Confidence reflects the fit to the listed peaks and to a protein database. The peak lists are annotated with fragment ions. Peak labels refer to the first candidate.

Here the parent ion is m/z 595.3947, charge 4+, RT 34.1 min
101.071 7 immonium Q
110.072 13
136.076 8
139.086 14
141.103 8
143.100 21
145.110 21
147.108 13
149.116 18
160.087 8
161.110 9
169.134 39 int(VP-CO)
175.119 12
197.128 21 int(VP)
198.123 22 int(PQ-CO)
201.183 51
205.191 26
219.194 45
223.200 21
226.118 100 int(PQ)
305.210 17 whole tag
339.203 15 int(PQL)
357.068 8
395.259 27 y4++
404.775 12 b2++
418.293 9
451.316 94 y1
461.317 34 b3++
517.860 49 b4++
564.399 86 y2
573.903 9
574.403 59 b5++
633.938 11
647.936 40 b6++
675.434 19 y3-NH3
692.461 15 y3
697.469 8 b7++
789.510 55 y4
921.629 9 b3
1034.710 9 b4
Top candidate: (itraq8)-K(itraq8)AIIIFVPVPQLK(itraq8) [99%]
Modified residues: an iTRAQ 8-plex tag on the N-terminus, an iTRAQ 8-plex tag on K1 and an iTRAQ 8-plex tag on K13; Error: -4.0 ppm; Organism: Acanthochromis polyacanthus; Measured neutral mass: 2377.550 Da; Order not shown by the fragments: K1-A2, P8-V9

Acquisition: The sample material stems from Acanthochromis polyacanthus. The study examines how elevated CO2 (short-term, long-term developmental and inter-generational exposure) affects the brain proteome of 5-week-old juvenile spiny damselfish whose parents were either behaviourally sensitive or tolerant to elevated CO2. Pools of three brains per treatment and parental phenotype were labelled with iTRAQ 8-plex, giving two experiments (two family lines) each mixing four CO2 treatments for two parental phenotypes. Recorded for this sample: material: whole brain; time: juvenile, 5 weeks old; extract: protein, tryptic peptides, SCX fractionated; mixed channels: control and elevated CO2 (short-term, long-term, inter-generational) for sensitive and tolerant parental phenotypes. The peptides come from proteins digested with trypsin. The instrument was Q Exactive HF.